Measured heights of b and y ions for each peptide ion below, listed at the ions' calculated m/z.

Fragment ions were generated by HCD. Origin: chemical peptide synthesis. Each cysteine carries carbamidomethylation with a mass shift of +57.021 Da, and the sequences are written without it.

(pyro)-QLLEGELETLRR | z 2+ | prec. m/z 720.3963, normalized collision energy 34
175.119 / 589 "y1"
225.123 / 40 "b2"
331.220 / 30 "y2"
338.207 / 430 "b3"
394.243 / 480 "y6(2+)"
444.304 / 30 "y3"
458.764 / 50 "y7(2+)"
467.250 / 160 "b4"
487.275 / 999 "y8(2+)"
524.271 / 140 "b5"
545.352 / 170 "y4"
551.796 / 160 "y9(2+)"
608.338 / 140 "y10(2+)"
653.314 / 150 "b6"
674.394 / 60 "y5"
766.398 / 30 "b7"
787.478 / 70 "y6"
916.521 / 20 "y7"
973.543 / 90 "y8"
1102.585 / 20 "y9"
1265.674 / 170 "b11"

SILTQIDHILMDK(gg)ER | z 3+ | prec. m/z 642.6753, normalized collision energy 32
175.119 / 40 "y1"
201.123 / 340 "b2"
304.162 / 20 "y2"
314.207 / 50 "b3"
415.255 / 20 "b4"
546.299 / 110 "y3"
578.301 / 80 "y8(2+)"
635.814 / 70 "y9(2+)"
661.326 / 120 "y4"
692.356 / 120 "y10(2+)"
756.385 / 160 "y11(2+)"
792.367 / 220 "y5"
806.909 / 679 "y12(2+)"
863.451 / 999 "y13(2+)"
905.451 / 350 "y6"
908.484 / 20 "b8"
1018.535 / 140 "y7"
1021.568 / 20 "b9"
1155.594 / 110 "y8"
1270.621 / 120 "y9"
1383.705 / 40 "y10"

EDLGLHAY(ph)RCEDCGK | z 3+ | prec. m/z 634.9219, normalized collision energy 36
147.113 / 400 "y1"
204.134 / 290 "y2"
245.077 / 340 "b2"
364.165 / 769 "y3"
415.182 / 40 "b4"
479.192 / 130 "y4"
584.202 / 100 "y8(2+)"
608.234 / 40 "y5"
619.720 / 609 "y9(2+)"
648.266 / 300 "b10(2+)"
688.250 / 999 "y10(2+)"
744.792 / 150 "y11(2+)"
768.265 / 90 "y6"
770.300 / 40 "b12(2+)"
773.302 / 460 "y12(2+)"
829.844 / 180 "y13(2+)"
878.826 / 50 "b14(2+)"
887.358 / 90 "y14(2+)"
1167.396 / 120 "y8"
1238.433 / 160 "y9"
1295.524 / 30 "b10"

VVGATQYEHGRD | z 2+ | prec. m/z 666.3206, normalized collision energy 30
199.144 / 350 "b2"
256.166 / 270 "b3"
327.203 / 150 "b4"
347.167 / 300 "y3"
484.226 / 240 "y4"
503.223 / 130 "y8(2+)"
538.741 / 130 "y9(2+)"
567.252 / 999 "y10(2+)"
599.802 / 100 "b11(2+)"
613.269 / 140 "y5"
616.786 / 509 "y11(2+)"
776.332 / 290 "y6"
904.391 / 260 "y7"
1005.438 / 390 "y8"
1133.497 / 929 "y10"

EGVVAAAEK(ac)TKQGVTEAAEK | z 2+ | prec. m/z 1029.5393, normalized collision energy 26
147.113 / 220 "y1"
276.155 / 280 "y2"
286.140 / 330 "b3"
347.193 / 320 "y3"
418.230 / 410 "y4"
456.245 / 260 "b5"
527.282 / 310 "b6"
648.320 / 350 "y6"
766.402 / 420 "y14(2+)"
801.920 / 829 "y15(2+)"
804.410 / 360 "y8"
837.439 / 470 "y16(2+)"
856.447 / 290 "b17(2+)"
886.973 / 430 "y17(2+)"
897.468 / 290 "b9"
932.468 / 500 "y9"
1060.563 / 460 "y10"
1161.611 / 519 "y11"
1331.717 / 320 "y12"
1460.759 / 999 "y13"
1531.796 / 370 "y14"

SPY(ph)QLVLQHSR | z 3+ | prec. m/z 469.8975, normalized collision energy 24
175.119 / 85 "y1"
185.092 / 85 "b2"
200.109 / 149 "y3(2+)"
262.151 / 191 "y2"
264.138 / 85 "y4(2+)"
320.680 / 425 "y5(2+)"
370.214 / 149 "y6(2+)"
399.210 / 723 "y3"
426.756 / 106 "y7(2+)"
490.785 / 64 "y8(2+)"
527.268 / 871 "y4"
556.180 / 361 "b4"
573.771 / 85 "b9(2+)"
612.300 / 446 "y9(2+)"
617.287 / 43 "b10(2+)"
640.353 / 935 "y5"
660.827 / 298 "y10(2+)"
669.264 / 999 "b5"
739.421 / 106 "y6"
768.333 / 595 "b6"
852.505 / 43 "y7"
881.417 / 85 "b7"
1009.475 / 43 "b8"

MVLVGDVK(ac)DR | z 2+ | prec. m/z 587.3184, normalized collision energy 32
175.119 / 80 "y1"
231.116 / 639 "b2"
290.146 / 20 "y2"
344.200 / 310 "b3"
415.722 / 30 "y7(2+)"
460.251 / 60 "y3"
472.264 / 20 "y8(2+)"
559.320 / 200 "y4"
674.347 / 90 "y5"
731.368 / 999 "y6"
830.437 / 559 "y7"
943.521 / 609 "y8"
1042.589 / 50 "y9"

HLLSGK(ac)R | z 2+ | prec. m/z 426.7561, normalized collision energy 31
175.119 / 110 "y1"
251.150 / 420 "b2"
345.224 / 20 "y2"
364.234 / 30 "b3"
402.246 / 50 "y3"
489.278 / 250 "y4"
602.362 / 999 "y5"
715.446 / 500 "y6"